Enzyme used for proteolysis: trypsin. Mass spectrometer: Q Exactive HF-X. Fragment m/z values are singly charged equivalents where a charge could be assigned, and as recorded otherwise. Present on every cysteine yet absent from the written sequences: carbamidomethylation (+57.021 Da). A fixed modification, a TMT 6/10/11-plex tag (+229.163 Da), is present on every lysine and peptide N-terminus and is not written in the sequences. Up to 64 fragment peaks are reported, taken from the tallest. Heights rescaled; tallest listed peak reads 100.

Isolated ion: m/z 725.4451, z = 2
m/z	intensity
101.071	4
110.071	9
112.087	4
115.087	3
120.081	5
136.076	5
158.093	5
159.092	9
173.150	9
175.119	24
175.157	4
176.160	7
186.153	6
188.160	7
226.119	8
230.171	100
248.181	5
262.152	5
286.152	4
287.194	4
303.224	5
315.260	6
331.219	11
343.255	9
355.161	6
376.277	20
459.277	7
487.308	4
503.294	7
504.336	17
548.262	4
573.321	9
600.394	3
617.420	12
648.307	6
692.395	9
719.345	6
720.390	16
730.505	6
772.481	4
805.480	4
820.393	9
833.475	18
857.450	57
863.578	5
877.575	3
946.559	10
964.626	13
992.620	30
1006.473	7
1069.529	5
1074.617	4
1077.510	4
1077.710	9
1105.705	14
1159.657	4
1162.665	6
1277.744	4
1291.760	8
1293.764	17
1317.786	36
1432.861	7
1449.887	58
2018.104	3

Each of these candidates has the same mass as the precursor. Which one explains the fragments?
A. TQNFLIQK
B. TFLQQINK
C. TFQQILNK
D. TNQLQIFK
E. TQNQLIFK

Choose A, TQNFLIQK. Series b and y, matched ions: 12 for A, 3 for B, 3 for C, 5 for D and 6 for E.

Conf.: 99%
Marked peaks:
m/z 230.171: tag ion
m/z 1449.887: precursor
m/z 376.277: y1
m/z 833.475: b5
m/z 504.336: y2
m/z 720.390: b4
m/z 617.420: y3
m/z 331.219: b1
m/z 946.559: b6
m/z 573.321: b3
m/z 692.395: a4
m/z 459.277: b2
m/z 730.505: y4
m/z 303.224: a1
m/z 120.081: imm(F)
m/z 487.308: y2-NH3
m/z 101.071: imm(Q)
m/z 1074.617: b7
m/z 805.480: a5
m/z 600.394: y3-NH3
m/z 877.575: y5